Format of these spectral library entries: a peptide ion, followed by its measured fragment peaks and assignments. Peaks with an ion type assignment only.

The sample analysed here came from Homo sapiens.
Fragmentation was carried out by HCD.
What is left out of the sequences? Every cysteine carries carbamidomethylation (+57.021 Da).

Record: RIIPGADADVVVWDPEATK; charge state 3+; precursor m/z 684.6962
1206.684 7 = b12
1107.613 23 = b11
1079.617 6 = a11
1044.532 18 = y9
1008.544 51 = b10
945.463 38 = y8
909.475 100 = b9
846.396 57 = y7
794.451 3 = b8
723.412 19 = b7
660.318 24 = y6
608.384 5 = b6
554.310 3 = b11^2
545.292 78 = y5
537.350 2 = b5
527.281 4 = y5-H2O
527.209 23 = int(PGADAD)
504.776 9 = b10^2
455.243 8 = b9^2
448.234 3 = y4
415.188 3 = y7-NH3^2
413.165 1 = int(DPEA)
412.181 1 = int(PGADA)
401.180 4 = int(VWD)
399.185 5 = int(PEAT)
397.727 3 = b8^2
383.275 36 = b3
362.208 1 = b7^2
355.279 4 = a3
341.145 5 = int(PGAD)
319.197 9 = y3
302.099 1 = int(DAD)
298.140 6 = int(PEA)
286.153 1 = int(VW)
248.159 4 = y2
227.102 5 = int(PE)
199.143 5 = int(VV)
199.107 2 = int(PE-CO)
187.070 3 = int(AD)
171.149 7 = int(VV-CO)
159.091 8 = imm(W)
147.112 4 = y1
130.086 1 = y1-NH3
129.102 4 = y1-H2O
Confidence: 99%